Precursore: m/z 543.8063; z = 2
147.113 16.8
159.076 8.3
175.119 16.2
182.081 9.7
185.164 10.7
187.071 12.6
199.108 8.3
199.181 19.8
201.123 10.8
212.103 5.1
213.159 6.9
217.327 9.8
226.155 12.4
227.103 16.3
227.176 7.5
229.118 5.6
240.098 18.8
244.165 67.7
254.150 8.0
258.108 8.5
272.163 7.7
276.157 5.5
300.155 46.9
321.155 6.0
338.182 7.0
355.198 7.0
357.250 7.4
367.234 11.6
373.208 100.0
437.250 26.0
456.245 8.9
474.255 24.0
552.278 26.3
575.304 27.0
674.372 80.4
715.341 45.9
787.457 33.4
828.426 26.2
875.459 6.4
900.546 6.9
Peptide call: ADLIVTTPEK
Reliability: near certain
Mods: none
Monoisotopic mass: 1085.5968 Da
Intensity explained: 60%
Cleavages seen: 8 of 9
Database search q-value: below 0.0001
Organism: Homo sapiens
Observed mass: 1085.598 Da
Order not fixed by the main ion series: A1-D2
Fragment ions: 147.113 [y1], 159.076 [a2], 185.164 [internal IV-CO], 187.071 [b2], 199.108 [internal TP], 199.181 [internal LI-CO], 201.123 [internal VT], 213.159 [internal IV], 227.103 [internal PE], 227.176 [internal LI], 229.118 [internal DL], 272.163 [a3], 276.157 [y2], 300.155 [b3], 355.198 [y3-H2O], 373.208 [y3], 456.245 [y4-H2O], 474.255 [y4], 575.304 [y5], 674.372 [y6], 787.457 [y7], 900.546 [y8]

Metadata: Species: Homo sapiens. Sample conditions: material: cells; extract: streptavidin pull-down of biotinylated proteins. The proteins underwent trypsin digestion. Which instrument? Q Exactive HF. These are deconvoluted peaks, so an ion of higher charge, the precursor included, can appear at its 1+ m/z.